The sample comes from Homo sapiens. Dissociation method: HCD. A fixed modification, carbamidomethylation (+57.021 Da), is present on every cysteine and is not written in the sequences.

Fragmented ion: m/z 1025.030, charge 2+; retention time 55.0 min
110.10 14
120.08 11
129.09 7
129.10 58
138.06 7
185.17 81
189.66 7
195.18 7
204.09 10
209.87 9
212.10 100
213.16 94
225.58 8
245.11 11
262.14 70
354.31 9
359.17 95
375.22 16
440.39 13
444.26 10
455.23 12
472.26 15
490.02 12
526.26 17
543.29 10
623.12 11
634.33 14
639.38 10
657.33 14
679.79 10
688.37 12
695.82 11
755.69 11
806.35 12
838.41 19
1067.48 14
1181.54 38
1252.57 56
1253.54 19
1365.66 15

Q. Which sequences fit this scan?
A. VILPNFLANGGDGFQMIKD (confidence 99%)

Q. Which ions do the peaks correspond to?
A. 212.10 = int. PN, 359.17 = int. PNF, 213.16 = b_2+, 185.17 = a_2+, 262.14 = y_2+, 1252.57 = y_12+, 1181.54 = y_11+, 838.41 = y_7+, 375.22 = y_3+, 1365.66 = y_13+, 472.26 = int. LPNF, 1067.48 = y_10+, 634.33 = y_5+, 120.08 = immonium F, 245.11 = y_2-NH3+, 543.29 = int. PNFLA

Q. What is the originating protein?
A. 5'-nucleotidase (NT5E, P21589), residues 495 to 513.

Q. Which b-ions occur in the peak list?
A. b2.